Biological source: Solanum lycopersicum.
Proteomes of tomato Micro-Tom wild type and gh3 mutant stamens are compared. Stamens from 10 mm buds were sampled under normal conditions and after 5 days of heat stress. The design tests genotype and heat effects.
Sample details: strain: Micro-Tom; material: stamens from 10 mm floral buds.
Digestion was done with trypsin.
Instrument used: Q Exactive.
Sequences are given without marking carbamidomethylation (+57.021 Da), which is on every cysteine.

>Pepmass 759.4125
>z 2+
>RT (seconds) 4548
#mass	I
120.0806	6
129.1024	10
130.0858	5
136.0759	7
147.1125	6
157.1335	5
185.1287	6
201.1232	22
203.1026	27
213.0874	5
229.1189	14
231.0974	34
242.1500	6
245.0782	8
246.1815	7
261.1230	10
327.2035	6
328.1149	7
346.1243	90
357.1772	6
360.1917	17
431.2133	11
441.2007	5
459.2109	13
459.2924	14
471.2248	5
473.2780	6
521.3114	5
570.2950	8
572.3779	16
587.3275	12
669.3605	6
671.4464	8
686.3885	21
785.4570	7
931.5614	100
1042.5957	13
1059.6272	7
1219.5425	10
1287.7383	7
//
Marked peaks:
147.1125  y_1 +K
246.1815  y_2 +V
459.2924  y_4 +NV
572.3779  y_5 +L
671.4464  y_6 +V
931.5614  y_8 +PY
1059.6272  y_9 +Q
1287.7383  y_11 +DL
231.0974  b_2 +TE
346.1243  b_3 +D
459.2109  b_4 +L
129.1024  y_1-H2O
130.0858  y_1-NH3
1042.5957  y_9-NH3
213.0874  b_2-H2O
328.1149  b_3-H2O
441.2007  b_4-H2O
203.1026  a_2
431.2133  a_4
201.1232  int. DL-CO
229.1189  int. DL
242.1500  int. LQ
245.0782  int. ED
261.1230  int. PY
327.2035  int. VLN
357.1772  int. DLQ
360.1917  int. PYV
473.2780  int. PYVL
686.3885  int. PYVLNV
136.0759  immonium Y
Proposed peptides:
  TEDLQPYVLNVVK (almost certain)
Theoretical neutral mass: 1516.8137 Da | Mass error: -2.1 ppm | Explained intensity: 88% | Cleavages seen: 9 of 12 | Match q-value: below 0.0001 | Protein match: Aspartate aminotransferase (LOC101261642, A0A3Q7HNA9) | Protein positions: 98-110 | Organism: Solanum lycopersicum